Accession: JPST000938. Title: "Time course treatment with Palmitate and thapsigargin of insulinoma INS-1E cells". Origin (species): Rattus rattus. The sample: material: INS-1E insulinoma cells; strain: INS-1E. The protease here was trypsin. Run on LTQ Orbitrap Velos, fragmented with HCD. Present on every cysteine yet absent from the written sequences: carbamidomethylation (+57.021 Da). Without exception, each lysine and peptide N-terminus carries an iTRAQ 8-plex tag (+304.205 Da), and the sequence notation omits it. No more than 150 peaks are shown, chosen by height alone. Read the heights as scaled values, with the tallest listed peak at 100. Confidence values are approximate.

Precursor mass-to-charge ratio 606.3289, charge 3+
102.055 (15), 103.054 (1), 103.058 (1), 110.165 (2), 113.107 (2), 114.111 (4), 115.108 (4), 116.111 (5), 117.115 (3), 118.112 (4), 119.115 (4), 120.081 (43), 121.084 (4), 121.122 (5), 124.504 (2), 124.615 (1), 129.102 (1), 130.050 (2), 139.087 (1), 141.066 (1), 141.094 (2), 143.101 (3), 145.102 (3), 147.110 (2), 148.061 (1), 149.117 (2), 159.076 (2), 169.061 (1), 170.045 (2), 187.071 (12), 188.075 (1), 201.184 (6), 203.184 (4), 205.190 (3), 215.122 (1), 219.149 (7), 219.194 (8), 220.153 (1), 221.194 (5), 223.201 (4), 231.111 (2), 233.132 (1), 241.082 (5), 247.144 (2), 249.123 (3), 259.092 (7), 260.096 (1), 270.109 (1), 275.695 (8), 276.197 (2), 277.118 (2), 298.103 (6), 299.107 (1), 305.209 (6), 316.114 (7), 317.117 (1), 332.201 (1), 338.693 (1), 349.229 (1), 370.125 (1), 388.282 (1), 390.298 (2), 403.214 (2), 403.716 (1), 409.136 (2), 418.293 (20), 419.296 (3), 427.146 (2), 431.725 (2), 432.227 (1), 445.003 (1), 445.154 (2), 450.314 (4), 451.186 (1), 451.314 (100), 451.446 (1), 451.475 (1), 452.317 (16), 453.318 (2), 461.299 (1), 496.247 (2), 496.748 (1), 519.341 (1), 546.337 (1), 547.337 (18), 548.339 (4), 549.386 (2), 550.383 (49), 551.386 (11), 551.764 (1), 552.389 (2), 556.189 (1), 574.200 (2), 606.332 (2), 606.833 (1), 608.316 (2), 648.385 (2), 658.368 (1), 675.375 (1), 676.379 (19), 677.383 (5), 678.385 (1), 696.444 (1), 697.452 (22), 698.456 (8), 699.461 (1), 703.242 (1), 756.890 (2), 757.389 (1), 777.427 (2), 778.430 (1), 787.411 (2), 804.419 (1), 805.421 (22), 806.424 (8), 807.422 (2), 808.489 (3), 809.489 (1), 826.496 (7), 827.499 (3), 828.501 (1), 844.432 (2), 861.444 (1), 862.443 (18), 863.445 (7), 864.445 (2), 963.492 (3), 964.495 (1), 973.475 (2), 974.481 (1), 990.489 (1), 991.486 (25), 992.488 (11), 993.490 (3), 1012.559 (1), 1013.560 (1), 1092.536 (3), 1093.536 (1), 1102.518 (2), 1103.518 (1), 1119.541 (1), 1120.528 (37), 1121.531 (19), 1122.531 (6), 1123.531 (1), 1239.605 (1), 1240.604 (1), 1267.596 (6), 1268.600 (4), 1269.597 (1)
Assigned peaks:
mz,ion
451.314,y1 +K
550.383,y2 +V
275.695,y2++
697.452,y3 +F
349.229,y3++
826.496,y4 +E
1012.559,y6 +GE
418.293,b1 +L
547.337,b2 +E
676.379,b3 +E
805.421,b4 +E
862.443,b5 +G
991.486,b6 +E
1120.528,b7 +E
1267.596,b8 +F
808.489,y4-H2O
658.368,b3-H2O
787.411,b4-H2O
844.432,b5-H2O
973.475,b6-H2O
1102.518,b7-H2O
390.298,a1
519.341,a2
648.385,a3
777.427,a4
963.492,a6
1092.536,a7
1239.605,a8
606.332,precursor+++
159.076,int. EG-CO
169.061,int. EG-H2O
187.071,int. EG
219.149,int. FV-CO
241.082,int. EE-H2O
247.144,int. FV
249.123,int. EF-CO
259.092,int. EE
277.118,int. EF
298.103,int. EEG-H2O
316.114,int. EEG
445.154,int. EEEG
102.055,E immonium
305.209,cleaved tag
113.107,reporter
114.111,reporter
115.108,reporter
116.111,reporter
117.115,reporter
118.112,reporter
119.115,reporter
121.122,reporter
103.058,E immonium M+1
188.075,int. EG M+1
220.153,int. FV-CO M+1
260.096,int. EE M+1
276.197,y2++ M+1
299.107,int. EEG-H2O M+1
317.117,int. EEG M+1
419.296,b1 M+1
452.317,y1 M+1
453.318,y1 M+2
548.339,b2 M+1
551.386,y2 M+1
552.389,y2 M+2
677.383,b3 M+1
678.385,b3 M+2
698.456,y3 M+1
699.461,y3 M+2
778.430,a4 M+1
806.424,b4 M+1
807.422,b4 M+2
809.489,y4-H2O M+1
827.499,y4 M+1
828.501,y4 M+2
863.445,b5 M+1
864.445,b5 M+2
964.495,a6 M+1
974.481,b6-H2O M+1
992.488,b6 M+1
993.490,b6 M+2
1013.560,y6 M+1
1093.536,a7 M+1
1103.518,b7-H2O M+1
1121.531,b7 M+1
1122.531,b7 M+2
1123.531,b7 M+3
1240.604,a8 M+1
1268.600,b8 M+1
1269.597,b8 M+2
What it could be:
1) LEEEGEEFVK | confident, 99%
Formula: C67[13C]14H129N17[15N]2O27
Calculated monoisotopic mass: 1815.9716 Da
Explained intensity: 80%
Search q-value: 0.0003
Precursor neutral mass: 1815.965 Da
Order not shown by the fragments: none